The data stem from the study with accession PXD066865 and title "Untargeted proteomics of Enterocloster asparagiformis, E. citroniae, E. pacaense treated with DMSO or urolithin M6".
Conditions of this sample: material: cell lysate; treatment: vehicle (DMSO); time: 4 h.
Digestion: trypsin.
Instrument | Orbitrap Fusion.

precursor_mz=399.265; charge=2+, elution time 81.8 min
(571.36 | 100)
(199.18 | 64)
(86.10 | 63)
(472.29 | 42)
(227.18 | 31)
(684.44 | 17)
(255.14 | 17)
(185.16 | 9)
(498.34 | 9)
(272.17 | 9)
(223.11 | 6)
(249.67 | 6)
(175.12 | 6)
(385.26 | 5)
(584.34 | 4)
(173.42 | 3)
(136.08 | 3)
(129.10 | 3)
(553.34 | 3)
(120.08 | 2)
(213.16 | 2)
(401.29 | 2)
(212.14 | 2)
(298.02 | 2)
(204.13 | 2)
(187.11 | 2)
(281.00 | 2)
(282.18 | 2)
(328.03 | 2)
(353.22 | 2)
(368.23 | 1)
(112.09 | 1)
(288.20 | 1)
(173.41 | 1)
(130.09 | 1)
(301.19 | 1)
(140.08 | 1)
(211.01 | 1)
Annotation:
175.12  y1 +R
272.17  y2 +P
385.26  y3 +I
472.29  y4 +S
571.36  y5 +V
684.44  y6 +L
227.18  b2 +IL
255.14  y2-NH3
368.23  y3-NH3
553.34  y5-H2O
199.18  a2
185.16  int(LV-CO)
187.11  int(VS)
213.16  int(LV)
86.10  imm. L/I
112.09  imm. R-NH3
Peptide matches: {"ILVSIPR": 0.50, "LIVSIPR": 0.50}
Leucine and isoleucine cannot be told apart here.
Precursor neutral mass: 796.515 Da